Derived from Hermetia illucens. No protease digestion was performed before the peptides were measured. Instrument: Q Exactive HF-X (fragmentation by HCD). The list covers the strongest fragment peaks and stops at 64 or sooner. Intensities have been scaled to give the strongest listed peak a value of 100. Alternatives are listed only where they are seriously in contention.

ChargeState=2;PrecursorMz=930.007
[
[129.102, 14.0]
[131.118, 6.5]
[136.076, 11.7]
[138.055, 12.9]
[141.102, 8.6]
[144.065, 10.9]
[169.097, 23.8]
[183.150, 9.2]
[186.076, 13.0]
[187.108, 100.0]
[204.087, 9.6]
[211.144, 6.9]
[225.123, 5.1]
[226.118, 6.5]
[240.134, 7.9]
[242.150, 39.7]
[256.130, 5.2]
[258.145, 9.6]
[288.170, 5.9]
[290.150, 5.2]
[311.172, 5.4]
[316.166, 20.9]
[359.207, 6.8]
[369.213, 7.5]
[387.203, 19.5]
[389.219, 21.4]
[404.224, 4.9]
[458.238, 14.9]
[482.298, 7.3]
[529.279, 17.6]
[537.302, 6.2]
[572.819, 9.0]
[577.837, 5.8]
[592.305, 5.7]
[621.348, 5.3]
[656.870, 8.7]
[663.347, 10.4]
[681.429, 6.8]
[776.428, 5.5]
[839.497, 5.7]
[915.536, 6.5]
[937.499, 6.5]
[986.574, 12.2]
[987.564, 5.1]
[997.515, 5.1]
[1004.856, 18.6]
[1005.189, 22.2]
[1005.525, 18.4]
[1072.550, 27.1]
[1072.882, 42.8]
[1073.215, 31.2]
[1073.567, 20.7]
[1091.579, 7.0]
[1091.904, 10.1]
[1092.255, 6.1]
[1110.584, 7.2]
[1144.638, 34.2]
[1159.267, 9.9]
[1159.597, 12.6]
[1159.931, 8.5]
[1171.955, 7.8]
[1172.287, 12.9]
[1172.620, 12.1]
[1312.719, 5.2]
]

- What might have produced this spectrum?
  SAPIIKSAAYAAPAFAAAPA (firm, 99%)

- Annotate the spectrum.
  187.108: y2; 258.145: y3; 256.130: b3; 369.213: b4; 482.298: b5; 839.497: b9; 537.302: b11^2; 1144.638: b12; 572.819: b12^2; 621.348: b13^2; 1312.719: b14; 656.870: b14^2; 169.097: y2-H2O; 240.134: y3-H2O; 311.172: y4-H2O; 290.150: internal AFA; 316.166: internal PAF; 387.203: internal APAF; 458.238: internal PAFAA; 529.279: internal PAFAAA; 136.076: imm(Y)

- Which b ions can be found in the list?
  b3, b4, b5, b9, b11, b12, b13 and b14.

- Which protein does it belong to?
  Cuticle protein 16.5 (HERILL_LOCUS4717, A0A7R8UJ63), residues 98 to 117 (not unique: other genes encoding it, 1).